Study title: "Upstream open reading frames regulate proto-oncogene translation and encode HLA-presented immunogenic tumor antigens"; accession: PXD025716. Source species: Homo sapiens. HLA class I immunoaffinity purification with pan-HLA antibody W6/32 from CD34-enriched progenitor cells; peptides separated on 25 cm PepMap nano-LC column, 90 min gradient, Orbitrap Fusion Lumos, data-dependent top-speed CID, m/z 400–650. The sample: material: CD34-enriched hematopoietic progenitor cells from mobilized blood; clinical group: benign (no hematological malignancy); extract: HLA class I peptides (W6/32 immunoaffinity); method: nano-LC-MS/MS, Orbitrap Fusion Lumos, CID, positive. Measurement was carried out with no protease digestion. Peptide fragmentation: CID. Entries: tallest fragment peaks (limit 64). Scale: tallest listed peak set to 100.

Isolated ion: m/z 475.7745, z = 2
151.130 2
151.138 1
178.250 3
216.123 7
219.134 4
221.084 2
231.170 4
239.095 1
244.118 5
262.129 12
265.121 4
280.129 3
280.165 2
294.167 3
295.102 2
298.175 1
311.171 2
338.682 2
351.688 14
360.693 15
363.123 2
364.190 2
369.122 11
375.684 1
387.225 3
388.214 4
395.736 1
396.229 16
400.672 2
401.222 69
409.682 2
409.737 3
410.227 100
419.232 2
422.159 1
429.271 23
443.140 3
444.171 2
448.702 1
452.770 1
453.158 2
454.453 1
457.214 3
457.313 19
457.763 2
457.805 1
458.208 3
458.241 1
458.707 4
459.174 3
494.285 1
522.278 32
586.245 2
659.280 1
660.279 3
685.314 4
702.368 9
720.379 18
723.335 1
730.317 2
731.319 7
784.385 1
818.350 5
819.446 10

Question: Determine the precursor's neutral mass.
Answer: Multiplying (m/z − 1.00728) by 2 gives a neutral mass of 949.534 Da.

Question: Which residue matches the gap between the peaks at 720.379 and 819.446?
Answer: Gap of 99.067 observed, consistent with residue mass 99.068 for valine (V).

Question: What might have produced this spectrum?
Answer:
* HRIDPTVL - near certain, 98%

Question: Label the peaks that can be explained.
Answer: 231.170 y2; 429.271 y4; 294.167 b2; 522.278 b4; 720.379 b6; 360.693 b6^2+; 819.446 b7; 410.227 b7^2+; 702.368 b6-18; 351.688 b6-18^2+; 401.222 b7-18^2+; 494.285 a4; 280.165 int(PTV-18); 298.175 int(PTV)